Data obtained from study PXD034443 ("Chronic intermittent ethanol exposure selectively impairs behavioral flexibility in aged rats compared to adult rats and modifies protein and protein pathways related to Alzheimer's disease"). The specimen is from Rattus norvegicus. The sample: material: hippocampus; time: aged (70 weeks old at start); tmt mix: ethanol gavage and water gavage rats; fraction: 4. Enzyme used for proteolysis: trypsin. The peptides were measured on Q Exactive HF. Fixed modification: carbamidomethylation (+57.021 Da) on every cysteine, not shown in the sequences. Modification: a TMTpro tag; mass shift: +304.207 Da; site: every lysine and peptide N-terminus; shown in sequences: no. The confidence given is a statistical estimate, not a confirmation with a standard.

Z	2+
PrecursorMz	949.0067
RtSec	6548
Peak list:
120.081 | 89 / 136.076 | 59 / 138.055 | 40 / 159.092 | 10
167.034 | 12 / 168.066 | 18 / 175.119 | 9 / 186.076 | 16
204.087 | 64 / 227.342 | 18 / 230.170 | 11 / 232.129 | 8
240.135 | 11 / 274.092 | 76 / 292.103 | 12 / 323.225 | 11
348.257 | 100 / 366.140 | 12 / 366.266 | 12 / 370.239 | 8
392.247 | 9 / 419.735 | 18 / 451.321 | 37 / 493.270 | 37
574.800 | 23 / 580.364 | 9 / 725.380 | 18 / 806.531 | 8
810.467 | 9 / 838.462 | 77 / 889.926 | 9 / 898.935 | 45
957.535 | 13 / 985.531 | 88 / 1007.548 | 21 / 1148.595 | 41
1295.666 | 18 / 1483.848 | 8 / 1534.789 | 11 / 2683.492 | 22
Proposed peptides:
#1 SFEGLFYFLGSIVN: firm
Chemical formula: C86[13C]7H134N16[15N]2O24; Calculated mass: 1895.9994 Da; Matched intensity: 39%; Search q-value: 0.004; Protein: Clathrin heavy chain 1 (Cltc, P11442); Position in protein: 707-720; Protein's organism: Rattus norvegicus; Peptide ends: one end was not made by the enzyme; Stretches of unproven order: F2-G4, L9-I12, V13-N14
Matched peaks: 120.081 is imm(F) | 985.531 is b6 | 838.462 is b5 | 136.076 is imm(Y) | 1148.595 is b7 | 1295.666 is b8 | 725.380 is b4 | 957.535 is a6 | 1534.789 is b11-H2O | 810.467 is a5 | 392.247 is b1 | 232.129 is y2